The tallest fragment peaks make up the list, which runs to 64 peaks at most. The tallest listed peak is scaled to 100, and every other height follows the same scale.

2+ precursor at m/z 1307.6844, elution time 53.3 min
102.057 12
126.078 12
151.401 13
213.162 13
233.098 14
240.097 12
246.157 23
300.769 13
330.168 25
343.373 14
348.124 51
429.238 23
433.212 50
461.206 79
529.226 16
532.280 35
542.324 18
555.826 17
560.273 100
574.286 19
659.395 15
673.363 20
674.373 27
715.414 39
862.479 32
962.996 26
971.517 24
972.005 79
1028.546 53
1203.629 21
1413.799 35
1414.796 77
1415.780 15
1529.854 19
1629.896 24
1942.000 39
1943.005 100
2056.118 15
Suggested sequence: MTDLVLPSETNPLNNLFGGELLAR - 0.90
Modifications: none
Elemental formula: C115H188N30O37S
Share of listed intensity explained: 55%
Protein match: Thioesterase superfamily protein (Celly_1426, F0RHY9)
Position in protein: 11-34
Specificity: one end was not made by the enzyme
Order taken from the database: M1-T2, P7-N11, P12-L13, N14-L16, G18-L22, A23-R24
Peak identities:
560.273 → b5
461.206 → b4
348.124 → b3
433.212 → a4
1942.000 → y18
715.414 → y7
532.280 → a5
1413.799 → y13
862.479 → y8
962.996 → y18-NH3^2
330.168 → internal-TDL
971.517 → y18^2
246.157 → y2
429.238 → internal-TDLV
1203.629 → y11
673.363 → b6
529.226 → internal-PSETN
233.098 → b2
213.162 → internal-LV

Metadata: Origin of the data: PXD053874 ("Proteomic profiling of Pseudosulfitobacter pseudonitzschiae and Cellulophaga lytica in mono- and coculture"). The study covers Cellulophaga lytica and Pseudosulfitobacter pseudonitzschiae. Recorded for this sample: material: cells from agar colonies; medium: RMAR agar (1.2% agar). The digest was prepared with trypsin. These are HCD spectra acquired on Orbitrap Exploris 480.